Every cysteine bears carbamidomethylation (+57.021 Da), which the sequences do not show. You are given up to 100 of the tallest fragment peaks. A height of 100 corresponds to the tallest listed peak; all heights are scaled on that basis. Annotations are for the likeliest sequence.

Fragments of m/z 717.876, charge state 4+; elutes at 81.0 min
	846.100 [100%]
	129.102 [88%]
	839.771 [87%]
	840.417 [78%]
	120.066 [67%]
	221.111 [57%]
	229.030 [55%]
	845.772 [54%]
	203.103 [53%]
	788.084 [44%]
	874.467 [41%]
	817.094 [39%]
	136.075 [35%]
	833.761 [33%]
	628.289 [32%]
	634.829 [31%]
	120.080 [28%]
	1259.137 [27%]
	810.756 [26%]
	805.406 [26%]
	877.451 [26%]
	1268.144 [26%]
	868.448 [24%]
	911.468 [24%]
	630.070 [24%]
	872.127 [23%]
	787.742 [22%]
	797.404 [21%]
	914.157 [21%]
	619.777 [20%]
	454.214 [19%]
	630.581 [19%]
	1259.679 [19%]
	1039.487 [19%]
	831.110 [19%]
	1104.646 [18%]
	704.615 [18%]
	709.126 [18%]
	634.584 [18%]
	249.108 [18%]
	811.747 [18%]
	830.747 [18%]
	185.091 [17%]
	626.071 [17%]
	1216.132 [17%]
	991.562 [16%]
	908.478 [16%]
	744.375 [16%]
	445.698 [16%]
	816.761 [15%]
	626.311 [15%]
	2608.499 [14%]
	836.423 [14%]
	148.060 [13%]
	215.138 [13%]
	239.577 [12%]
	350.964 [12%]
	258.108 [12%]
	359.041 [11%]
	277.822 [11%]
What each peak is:
120.066 y1 +T
221.111 y2 +T
991.562 y9
1104.646 y10 +L
454.214 b8^2+
628.289 b11^2+ +FSN
787.742 b21^3+
816.761 b22^3+ +S
1268.144 b23^2+ +S
845.772 b23^3+
203.103 y2-18
120.080 b3-18^2+
445.698 b8-17^2+
619.777 b11-17^2+
1216.132 b22-17^2+
1259.137 b23-18^2+
136.075 imm. Y
817.094 b22^3+ isotope
846.100 b23^3+ isotope
Top hit: KAGSRYEDFSNLGTTHLLRLTSSLTT
Assignment confidence: 90%
Could also be: none
Modifications: none
Molecular formula: C124H202N36O42
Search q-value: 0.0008
Organism: Homo sapiens

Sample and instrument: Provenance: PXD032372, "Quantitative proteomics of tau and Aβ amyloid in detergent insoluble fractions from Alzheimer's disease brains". This one is from Homo sapiens. Proteolysis was carried out with Lys-N. Instrument: Orbitrap Eclipse; fragmentation: HCD.